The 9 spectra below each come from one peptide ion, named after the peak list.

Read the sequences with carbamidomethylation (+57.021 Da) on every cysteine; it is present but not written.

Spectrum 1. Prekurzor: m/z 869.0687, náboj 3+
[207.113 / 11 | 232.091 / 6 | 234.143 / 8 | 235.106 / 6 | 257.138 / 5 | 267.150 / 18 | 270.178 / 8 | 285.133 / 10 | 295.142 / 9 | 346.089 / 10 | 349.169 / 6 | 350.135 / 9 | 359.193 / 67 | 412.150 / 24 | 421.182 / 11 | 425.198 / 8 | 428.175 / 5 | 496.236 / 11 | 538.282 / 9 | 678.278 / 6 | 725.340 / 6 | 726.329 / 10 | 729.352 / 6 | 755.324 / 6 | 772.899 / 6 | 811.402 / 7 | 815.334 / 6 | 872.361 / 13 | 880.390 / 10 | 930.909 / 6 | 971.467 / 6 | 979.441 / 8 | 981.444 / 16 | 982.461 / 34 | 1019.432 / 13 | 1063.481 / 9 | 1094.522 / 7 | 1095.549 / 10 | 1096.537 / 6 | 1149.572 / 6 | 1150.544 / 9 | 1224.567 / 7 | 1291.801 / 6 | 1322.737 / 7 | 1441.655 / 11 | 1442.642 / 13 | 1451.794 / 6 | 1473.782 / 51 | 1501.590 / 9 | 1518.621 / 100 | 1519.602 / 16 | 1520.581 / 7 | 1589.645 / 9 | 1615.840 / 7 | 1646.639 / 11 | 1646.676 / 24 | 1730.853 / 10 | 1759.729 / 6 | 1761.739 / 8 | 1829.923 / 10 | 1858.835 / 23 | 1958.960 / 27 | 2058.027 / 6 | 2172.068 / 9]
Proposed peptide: YADQGLVVLGAPCNQFGHQENCK [99%]
Cleavages seen: 13 of 22
Measured neutral mass: 2604.184 Da
Marked peaks: 421.182: y3; 678.278: y5; 815.334: y6; 872.361: y7; 1019.432: y8; 1518.621: y12; 1589.645: y13; 1646.676: y14; 1759.729: y15; 880.390: y15 2+; 1858.835: y16; 979.441: y17 2+; 235.106: b2; 350.135: b3; 428.175: y7-NH3 2+; 1501.590: y12-NH3; 729.352: b7-H2O; 1441.655: b14-NH3; 207.113: a2; 270.178: int(GLV)

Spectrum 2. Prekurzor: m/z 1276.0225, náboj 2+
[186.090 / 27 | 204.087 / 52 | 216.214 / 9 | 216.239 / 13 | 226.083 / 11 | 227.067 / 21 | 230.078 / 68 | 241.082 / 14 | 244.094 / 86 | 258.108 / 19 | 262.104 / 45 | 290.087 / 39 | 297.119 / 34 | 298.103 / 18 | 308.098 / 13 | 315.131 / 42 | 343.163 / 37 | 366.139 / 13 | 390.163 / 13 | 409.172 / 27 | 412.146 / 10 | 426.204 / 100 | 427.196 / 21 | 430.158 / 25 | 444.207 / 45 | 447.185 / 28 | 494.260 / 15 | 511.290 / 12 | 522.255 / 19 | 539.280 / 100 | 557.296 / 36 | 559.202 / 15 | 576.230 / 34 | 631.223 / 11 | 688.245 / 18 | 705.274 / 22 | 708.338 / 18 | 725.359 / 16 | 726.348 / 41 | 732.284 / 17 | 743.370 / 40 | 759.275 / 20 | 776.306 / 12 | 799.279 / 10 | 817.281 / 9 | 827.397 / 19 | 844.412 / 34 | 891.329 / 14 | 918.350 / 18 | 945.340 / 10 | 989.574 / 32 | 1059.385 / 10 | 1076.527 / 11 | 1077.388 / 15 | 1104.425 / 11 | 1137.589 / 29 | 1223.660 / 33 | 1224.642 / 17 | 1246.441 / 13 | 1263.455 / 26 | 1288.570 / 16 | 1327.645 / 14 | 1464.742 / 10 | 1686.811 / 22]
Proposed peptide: DNLTLWTSDNQGEGEDAEEGQEN [99%]
Cleavages seen: 15 of 22
Measured neutral mass: 2550.030 Da
Marked peaks: 262.104: y2; 390.163: y3; 447.185: y4; 576.230: y5; 705.274: y6; 776.306: y7; 891.329: y8; 1077.388: y10; 1263.455: y12; 230.078: b2; 343.163: b3; 444.207: b4; 557.296: b5; 743.370: b6; 844.412: b7; 1288.570: b11; 244.094: y2-H2O; 430.158: y4-NH3; 559.202: y5-NH3; 688.245: y6-NH3; 759.275: y7-NH3; 1059.385: y10-H2O; 1246.441: y12-NH3; 426.204: b4-H2O; 539.280: b5-H2O; 725.359: b6-H2O; 726.348: b6-NH3; 827.397: b7-NH3; 258.108: int(QE); 297.119: int(QGE-H2O); 315.131: int(QGE)

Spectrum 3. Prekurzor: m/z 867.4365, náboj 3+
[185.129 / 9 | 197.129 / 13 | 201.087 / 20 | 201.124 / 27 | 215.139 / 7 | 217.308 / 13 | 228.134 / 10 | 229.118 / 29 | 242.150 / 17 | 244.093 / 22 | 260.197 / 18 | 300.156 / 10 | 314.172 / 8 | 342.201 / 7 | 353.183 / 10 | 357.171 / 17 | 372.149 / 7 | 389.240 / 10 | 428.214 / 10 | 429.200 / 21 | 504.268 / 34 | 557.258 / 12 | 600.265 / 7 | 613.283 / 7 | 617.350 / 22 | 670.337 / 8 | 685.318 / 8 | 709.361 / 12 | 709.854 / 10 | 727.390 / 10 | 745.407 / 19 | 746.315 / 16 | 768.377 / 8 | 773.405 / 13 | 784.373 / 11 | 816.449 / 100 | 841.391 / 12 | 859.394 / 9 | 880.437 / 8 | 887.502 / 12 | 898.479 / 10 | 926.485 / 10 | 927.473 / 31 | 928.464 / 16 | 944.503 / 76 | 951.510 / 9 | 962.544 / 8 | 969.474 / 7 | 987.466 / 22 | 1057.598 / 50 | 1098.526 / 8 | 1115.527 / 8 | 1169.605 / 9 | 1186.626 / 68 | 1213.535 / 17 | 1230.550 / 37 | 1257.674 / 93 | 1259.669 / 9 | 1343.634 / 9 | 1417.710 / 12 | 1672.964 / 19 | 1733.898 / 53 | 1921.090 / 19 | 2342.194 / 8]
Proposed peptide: LDAETTDLQDQIAELQAQIDELK [99%]
Cleavages seen: 17 of 22
Measured neutral mass: 2599.288 Da
Marked peaks: 260.197: y2; 389.240: y3; 504.268: y4; 617.350: y5; 745.407: y6; 816.449: y7; 944.503: y8; 1057.598: y9; 1186.626: y10; 1257.674: y11; 229.118: b2; 300.156: b3; 429.200: b4; 746.315: b7; 859.394: b8; 987.466: b9; 1230.550: b11; 1343.634: b12; 727.390: y6-H2O; 926.485: y8-H2O; 927.473: y8-NH3; 1169.605: y10-NH3; 613.283: b6-H2O; 841.391: b8-H2O; 1213.535: b11-NH3; 201.124: a2; 185.129: int(IA); 201.087: int(AE); 242.150: int(LQ); 244.093: int(QD); 314.172: int(IAE); 372.149: int(QDQ); 428.214: int(DQIA)

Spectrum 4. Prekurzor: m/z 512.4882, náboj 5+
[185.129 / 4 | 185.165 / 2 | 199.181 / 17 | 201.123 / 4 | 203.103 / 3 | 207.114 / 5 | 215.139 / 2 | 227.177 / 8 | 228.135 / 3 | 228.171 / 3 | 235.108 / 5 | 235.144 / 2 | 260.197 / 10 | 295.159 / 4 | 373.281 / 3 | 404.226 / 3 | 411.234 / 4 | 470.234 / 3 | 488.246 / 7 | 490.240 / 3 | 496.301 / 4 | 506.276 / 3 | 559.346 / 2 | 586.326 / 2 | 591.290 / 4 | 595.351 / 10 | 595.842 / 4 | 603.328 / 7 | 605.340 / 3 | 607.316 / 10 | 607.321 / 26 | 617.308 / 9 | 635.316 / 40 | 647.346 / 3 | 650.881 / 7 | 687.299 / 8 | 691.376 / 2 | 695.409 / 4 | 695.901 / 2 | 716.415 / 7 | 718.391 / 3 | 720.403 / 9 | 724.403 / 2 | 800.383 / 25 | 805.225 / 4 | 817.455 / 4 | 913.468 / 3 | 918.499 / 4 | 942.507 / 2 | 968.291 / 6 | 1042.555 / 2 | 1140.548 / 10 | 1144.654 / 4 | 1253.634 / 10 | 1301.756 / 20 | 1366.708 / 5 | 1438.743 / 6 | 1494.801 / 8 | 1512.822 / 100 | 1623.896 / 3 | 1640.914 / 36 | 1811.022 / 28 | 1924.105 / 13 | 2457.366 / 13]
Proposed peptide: TERTFIAVKPDGVQRGLMGEIIK [99%]
Cleavages seen: 11 of 22
Measured neutral mass: 2557.405 Da
Marked peaks: 260.197: y2; 373.281: y3; 559.346: y5; 1144.654: y10; 650.881: y12 2+; 1512.822: y14; 1640.914: y15; 1811.022: y17; 1924.105: y18; 2457.366: y22; 488.246: b4; 635.316: b5; 918.499: b8; 1494.801: y14-H2O; 1623.896: y15-NH3; 470.234: b4-H2O; 617.308: b5-H2O; 203.103: a2; 607.321: a5; 185.129: int(IA); 199.181: int(II-CO); 227.177: int(II); 228.135: int(VQ); 228.171: int(VK)

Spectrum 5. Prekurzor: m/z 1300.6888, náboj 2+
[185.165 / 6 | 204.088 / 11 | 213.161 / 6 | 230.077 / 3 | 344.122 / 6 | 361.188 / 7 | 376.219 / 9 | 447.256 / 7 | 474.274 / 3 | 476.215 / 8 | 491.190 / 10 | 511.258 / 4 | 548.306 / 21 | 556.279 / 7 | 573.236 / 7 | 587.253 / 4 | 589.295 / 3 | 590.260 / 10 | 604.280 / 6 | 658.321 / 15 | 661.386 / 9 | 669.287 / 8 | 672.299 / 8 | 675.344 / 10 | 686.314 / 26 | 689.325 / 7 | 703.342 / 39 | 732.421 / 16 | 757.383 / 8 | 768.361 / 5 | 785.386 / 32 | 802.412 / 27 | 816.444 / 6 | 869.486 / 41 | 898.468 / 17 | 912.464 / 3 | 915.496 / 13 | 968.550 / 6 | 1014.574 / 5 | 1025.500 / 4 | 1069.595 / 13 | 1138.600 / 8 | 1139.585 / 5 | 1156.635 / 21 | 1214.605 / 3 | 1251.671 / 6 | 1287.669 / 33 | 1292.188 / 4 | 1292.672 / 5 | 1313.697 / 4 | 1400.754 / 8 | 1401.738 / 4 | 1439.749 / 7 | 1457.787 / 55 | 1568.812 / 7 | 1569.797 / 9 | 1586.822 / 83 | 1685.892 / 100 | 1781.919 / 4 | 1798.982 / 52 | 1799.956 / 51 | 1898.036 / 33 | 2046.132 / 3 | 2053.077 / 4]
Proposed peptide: VINDNFVIVEGLMSTVHAITATQK [99%]
Cleavages seen: 18 of 23
Measured neutral mass: 2599.363 Da
Marked peaks: 376.219: y3; 447.256: y4; 548.306: y5; 661.386: y6; 732.421: y7; 869.486: y8; 968.550: y9; 1069.595: y10; 1156.635: y11; 1287.669: y12; 1400.754: y13; 1457.787: y14; 1586.822: y15; 1685.892: y16; 1798.982: y17; 1898.036: y18; 213.161: b2; 556.279: b5; 703.342: b6; 802.412: b7; 915.496: b8; 1014.574: b9; 1313.697: b12; 2053.077: b19; 1138.600: y11-H2O; 1139.585: y11-NH3; 1439.749: y14-H2O; 1568.812: y15-H2O; 1569.797: y15-NH3; 1781.919: y17-NH3; 686.314: b6-NH3; 785.386: b7-NH3; 898.468: b8-NH3; 185.165: a2; 675.344: a6; 1292.188: precursor-NH3 2+; 230.077: int(ND); 344.122: int(NDN); 361.188: int(NFV); 474.274: int(NFVI); 476.215: int(DNFV); 491.190: int(NDNF)

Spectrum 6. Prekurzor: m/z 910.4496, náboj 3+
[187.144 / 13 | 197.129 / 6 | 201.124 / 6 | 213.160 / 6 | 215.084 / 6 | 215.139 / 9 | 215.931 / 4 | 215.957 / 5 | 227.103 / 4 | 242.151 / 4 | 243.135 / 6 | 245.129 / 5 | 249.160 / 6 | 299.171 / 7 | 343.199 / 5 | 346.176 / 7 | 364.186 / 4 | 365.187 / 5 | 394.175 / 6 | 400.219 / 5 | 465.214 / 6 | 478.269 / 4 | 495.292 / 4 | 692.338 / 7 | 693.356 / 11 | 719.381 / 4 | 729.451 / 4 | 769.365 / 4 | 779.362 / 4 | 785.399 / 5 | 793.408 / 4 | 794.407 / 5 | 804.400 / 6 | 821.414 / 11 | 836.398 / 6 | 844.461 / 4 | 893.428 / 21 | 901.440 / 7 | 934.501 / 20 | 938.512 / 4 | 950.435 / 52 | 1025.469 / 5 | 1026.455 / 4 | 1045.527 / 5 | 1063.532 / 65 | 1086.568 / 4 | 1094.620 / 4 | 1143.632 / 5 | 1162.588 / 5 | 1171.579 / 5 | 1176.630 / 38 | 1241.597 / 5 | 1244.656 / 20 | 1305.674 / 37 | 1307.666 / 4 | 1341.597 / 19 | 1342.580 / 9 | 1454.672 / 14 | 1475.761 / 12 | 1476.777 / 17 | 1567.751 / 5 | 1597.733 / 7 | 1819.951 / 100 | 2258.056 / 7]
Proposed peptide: LLGEGSEVYDYDLIVIGGGSGGLACSK [90%]
Cleavages seen: 12 of 26
Measured neutral mass: 2728.327 Da
Marked peaks: 394.175: y3; 465.214: y4; 692.338: y7; 779.362: y8; 836.398: y9; 893.428: y10; 950.435: y11; 1063.532: y12; 1162.588: y13; 785.399: b8; 1341.597: b12; 1454.672: b13; 1567.751: b14; 1045.527: y12-H2O; 242.151: int(GLA); 299.171: int(GGLA)

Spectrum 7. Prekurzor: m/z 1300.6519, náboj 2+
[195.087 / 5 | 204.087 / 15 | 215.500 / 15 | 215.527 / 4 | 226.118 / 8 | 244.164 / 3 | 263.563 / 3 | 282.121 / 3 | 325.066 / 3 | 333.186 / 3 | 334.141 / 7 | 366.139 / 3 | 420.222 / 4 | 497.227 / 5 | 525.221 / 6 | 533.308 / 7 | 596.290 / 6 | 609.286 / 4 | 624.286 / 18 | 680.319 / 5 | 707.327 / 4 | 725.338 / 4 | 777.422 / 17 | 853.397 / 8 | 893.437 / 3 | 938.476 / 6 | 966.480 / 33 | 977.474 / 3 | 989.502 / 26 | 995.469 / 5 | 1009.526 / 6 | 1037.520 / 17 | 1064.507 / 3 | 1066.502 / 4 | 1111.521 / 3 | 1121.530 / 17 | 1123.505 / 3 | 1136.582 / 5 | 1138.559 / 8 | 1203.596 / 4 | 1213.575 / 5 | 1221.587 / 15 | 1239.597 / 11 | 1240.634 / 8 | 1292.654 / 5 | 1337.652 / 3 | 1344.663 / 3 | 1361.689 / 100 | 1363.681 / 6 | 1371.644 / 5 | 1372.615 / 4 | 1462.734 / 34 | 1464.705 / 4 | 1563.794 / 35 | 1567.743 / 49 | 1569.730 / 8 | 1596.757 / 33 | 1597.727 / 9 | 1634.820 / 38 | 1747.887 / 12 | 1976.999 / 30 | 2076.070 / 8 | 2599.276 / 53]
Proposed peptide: GHSGWVTQIATTPQFPDMILSASR [99%]
Cleavages seen: 17 of 23
Measured neutral mass: 2599.289 Da
Marked peaks: 333.186: y3; 420.222: y4; 533.308: y5; 777.422: y7; 989.502: y9; 1136.582: y10; 1361.689: y12; 1462.734: y13; 1563.794: y14; 1634.820: y15; 1747.887: y16; 938.476: y17 2+; 1976.999: y18; 2076.070: y19; 1203.596: y22 2+; 195.087: b2; 282.121: b3; 525.221: b5; 624.286: b6; 725.338: b7; 853.397: b8; 966.480: b9; 1037.520: b10; 1138.559: b11; 1239.597: b12; 1464.705: b14; 1213.575: b23 2+; 1344.663: y12-NH3; 707.327: b7-H2O; 1121.530: b11-NH3; 1221.587: b12-H2O; 497.227: a5; 596.290: a6; 226.118: int(PQ)

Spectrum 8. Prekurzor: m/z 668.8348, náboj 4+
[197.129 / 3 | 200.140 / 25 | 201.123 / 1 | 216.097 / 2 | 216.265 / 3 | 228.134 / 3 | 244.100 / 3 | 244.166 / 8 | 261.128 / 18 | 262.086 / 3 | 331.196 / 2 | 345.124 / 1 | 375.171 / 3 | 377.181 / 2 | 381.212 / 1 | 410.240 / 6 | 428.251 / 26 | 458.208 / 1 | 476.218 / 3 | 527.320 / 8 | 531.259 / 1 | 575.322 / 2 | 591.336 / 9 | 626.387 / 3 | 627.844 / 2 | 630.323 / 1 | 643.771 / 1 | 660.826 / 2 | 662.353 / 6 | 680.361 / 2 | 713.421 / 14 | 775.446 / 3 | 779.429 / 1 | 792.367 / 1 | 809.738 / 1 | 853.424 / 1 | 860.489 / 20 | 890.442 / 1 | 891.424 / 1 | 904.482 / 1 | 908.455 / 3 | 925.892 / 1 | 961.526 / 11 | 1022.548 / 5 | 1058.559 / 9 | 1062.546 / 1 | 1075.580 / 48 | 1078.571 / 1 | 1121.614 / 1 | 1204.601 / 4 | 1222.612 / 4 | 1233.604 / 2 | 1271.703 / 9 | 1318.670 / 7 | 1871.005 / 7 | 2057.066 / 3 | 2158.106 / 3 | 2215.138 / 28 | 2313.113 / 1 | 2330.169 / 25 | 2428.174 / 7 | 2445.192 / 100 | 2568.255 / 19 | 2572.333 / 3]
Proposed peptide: NIDDGTADRPYSHALVAGIDRYPR [90%]
Cleavages seen: 8 of 23
Measured neutral mass: 2671.310 Da
Marked peaks: 591.336: y4; 1871.005: y16; 2057.066: y18; 2158.106: y19; 2215.138: y20; 2330.169: y21; 2445.192: y22; 853.424: y23 3+; 228.134: b2; 2428.174: y22-NH3; 200.140: a2

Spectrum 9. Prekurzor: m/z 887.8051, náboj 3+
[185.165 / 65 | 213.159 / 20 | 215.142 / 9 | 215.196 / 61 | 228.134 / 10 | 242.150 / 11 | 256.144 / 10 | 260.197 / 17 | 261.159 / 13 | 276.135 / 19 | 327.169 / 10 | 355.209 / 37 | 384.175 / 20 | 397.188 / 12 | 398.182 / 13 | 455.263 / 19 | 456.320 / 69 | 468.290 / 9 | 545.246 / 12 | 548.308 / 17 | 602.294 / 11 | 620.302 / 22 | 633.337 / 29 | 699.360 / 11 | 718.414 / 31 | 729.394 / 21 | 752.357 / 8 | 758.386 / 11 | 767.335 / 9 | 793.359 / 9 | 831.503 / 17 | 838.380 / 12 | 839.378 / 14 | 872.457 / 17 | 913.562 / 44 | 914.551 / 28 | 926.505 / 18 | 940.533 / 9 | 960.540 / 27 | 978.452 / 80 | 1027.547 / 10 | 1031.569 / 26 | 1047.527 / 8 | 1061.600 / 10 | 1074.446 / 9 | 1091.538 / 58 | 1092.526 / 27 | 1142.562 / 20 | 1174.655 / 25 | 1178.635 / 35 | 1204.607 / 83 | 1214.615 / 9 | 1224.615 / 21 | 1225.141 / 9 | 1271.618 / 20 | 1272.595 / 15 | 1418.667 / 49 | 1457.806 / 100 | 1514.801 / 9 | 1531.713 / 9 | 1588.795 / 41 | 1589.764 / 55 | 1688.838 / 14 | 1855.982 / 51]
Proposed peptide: HEPIGVCGQIIPWNFPLLMQALK [90%]
Cleavages seen: 8 of 22
Measured neutral mass: 2660.393 Da
Marked peaks: 260.197: y2; 913.562: y8; 1174.655: y10; 1457.806: y12; 729.394: y12 2+; 633.337: b6; 793.359: b7; 397.188: b7 2+; 978.452: b9; 1091.538: b10; 1204.607: b11; 926.505: y16-NH3 2+; 1027.547: b18-H2O 2+; 398.182: int(PWN)

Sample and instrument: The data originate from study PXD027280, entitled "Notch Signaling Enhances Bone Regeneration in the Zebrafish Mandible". This one is from Danio rerio. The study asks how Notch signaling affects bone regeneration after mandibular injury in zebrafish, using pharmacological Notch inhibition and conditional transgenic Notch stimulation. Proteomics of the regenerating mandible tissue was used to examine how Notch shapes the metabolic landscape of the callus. The proteins underwent trypsin digestion. Recorded on Q Exactive HF. These are deconvoluted peaks, so an ion of higher charge, the precursor included, can appear at its 1+ m/z.